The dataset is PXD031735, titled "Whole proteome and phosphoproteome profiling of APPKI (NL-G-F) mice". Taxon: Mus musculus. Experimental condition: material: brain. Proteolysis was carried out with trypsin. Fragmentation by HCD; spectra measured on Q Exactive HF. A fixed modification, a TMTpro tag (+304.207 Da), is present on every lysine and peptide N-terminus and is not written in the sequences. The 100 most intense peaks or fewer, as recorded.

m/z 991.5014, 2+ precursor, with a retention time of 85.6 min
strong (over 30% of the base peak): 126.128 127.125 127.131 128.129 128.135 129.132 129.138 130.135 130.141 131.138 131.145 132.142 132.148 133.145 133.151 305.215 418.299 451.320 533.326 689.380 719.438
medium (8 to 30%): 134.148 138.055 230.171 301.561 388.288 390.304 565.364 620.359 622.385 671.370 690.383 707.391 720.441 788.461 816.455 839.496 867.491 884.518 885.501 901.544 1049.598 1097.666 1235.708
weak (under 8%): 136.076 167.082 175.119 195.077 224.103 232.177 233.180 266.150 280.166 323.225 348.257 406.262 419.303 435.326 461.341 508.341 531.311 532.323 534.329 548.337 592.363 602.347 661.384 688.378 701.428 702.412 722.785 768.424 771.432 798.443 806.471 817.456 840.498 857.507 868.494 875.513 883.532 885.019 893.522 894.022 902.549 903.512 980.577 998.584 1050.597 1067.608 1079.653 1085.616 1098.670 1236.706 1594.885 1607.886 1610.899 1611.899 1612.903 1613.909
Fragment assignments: y1 +K = 451.320, y2 +N = 565.364, y3 +G = 622.385, y4 +P = 719.438, b1 +L = 418.299, b2 +D = 533.326, b3 +S = 620.359, y2-17 = 548.337, y4-18 = 701.428, y4-17 = 702.412, y5-98 = 788.461, y6-98 = 901.544, y8-98 = 1097.666, b3-18 = 602.347, b4-98 = 689.380, b6-98 = 885.501, b7-98 = 998.584, a1 = 390.304, a3 = 592.363, cleaved tag = 305.215, tag reporter = 126.128, tag reporter = 127.125, tag reporter = 127.131, tag reporter = 128.129, tag reporter = 128.135, tag reporter = 129.132, tag reporter = 129.138, tag reporter = 130.135, tag reporter = 130.141, tag reporter = 131.138, tag reporter = 131.145, tag reporter = 132.142, tag reporter = 132.148, tag reporter = 133.145, tag reporter = 133.151, tag reporter = 134.148, b1 M+1 = 419.303, b2 M+1 = 534.329, b4-98 M+1 = 690.383, y4 M+1 = 720.441, y6-98 M+1 = 902.549, y8-98 M+1 = 1098.670
Best match: LDSS(ph)PVLS(ph)PGNK
Confidence: 0.99
Modified residues: phosphorylation on S4 and phosphorylation on S8
Share of listed intensity explained: 79%
Bond coverage: 7 of 11
Species: Mus musculus
Residues the ladder does not order: S4-S8